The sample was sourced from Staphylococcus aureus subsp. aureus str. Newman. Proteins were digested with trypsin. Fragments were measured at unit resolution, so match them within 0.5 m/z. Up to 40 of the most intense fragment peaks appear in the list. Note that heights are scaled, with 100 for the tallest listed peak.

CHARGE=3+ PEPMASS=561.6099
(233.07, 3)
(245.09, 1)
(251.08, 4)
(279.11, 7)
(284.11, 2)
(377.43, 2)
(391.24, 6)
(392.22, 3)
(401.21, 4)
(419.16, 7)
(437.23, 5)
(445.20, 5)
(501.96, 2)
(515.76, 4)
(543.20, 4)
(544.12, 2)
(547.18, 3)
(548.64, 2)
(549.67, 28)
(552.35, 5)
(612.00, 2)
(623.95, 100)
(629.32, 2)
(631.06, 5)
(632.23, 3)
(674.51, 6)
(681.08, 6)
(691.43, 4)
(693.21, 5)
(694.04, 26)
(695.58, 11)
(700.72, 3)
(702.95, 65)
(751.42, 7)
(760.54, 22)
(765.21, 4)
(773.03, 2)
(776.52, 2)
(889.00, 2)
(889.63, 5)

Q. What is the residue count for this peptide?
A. It contains 14 residues.

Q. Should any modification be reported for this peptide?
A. Yes: a heavy SILAC label on K14.

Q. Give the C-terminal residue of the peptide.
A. Lysine (K)

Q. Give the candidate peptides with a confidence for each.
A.
- YDGTPFLPHEIEEK(+8) (prob. 0.99)

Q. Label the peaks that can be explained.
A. a2 251.08 | b2 279.11 | y2 284.11 | b4-H2O 419.16 | b4 437.23 | y7++ 445.20 | y10++ 623.95 | y11++ 674.51 | y12-H2O++ 694.04 | y12++ 702.95 | y13++ 760.54 | y7 889.63